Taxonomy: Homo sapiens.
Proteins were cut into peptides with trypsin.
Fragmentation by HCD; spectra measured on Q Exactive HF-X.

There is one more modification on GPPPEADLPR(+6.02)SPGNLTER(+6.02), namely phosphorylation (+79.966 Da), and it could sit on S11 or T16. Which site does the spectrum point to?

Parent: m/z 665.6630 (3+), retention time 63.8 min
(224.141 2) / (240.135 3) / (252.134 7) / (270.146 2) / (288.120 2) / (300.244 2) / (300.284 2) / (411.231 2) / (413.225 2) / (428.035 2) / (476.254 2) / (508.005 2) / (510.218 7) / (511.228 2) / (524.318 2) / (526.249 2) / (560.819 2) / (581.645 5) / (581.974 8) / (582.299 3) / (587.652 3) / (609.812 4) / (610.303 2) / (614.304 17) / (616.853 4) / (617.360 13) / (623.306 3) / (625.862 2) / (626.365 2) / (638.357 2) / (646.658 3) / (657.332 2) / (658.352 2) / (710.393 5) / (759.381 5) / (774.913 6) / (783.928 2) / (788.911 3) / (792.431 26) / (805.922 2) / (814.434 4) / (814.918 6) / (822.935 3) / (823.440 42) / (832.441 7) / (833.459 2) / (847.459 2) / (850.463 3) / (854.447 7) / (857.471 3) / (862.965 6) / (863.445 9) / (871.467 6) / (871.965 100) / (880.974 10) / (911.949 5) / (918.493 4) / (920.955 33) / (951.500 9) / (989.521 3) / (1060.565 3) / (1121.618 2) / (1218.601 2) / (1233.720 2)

The assignment to S11 agrees with y3 at 411.231, y5 at 638.357 and y7 at 792.431, while the assignment to T16 does not. With the modification at S11, the peptide reads GPPPEADLPR(+6.02)S(+79.97)PGNLTER(+6.02).

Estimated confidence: near certain, 99%
Peak labels:
y16-H3PO4++	871.965
y15-H3PO4++	823.440
y16++	920.955
y7	792.431
y16+++	614.304
y11-H3PO4++	617.360
int. PPEAD	510.218
b3	252.134
y14-H3PO4++	774.913
y13-H3PO4++	710.393
y13++	759.381
y16-H2O++	911.949
y10++	609.812
y17+++	646.658
int. PPEADL	623.306
y10	1218.601
y11-H3PO4	1233.720
y3	411.231
a3	224.141
int. PEADL	526.249
y10-H3PO4++	560.819
y5	638.357
y4	524.318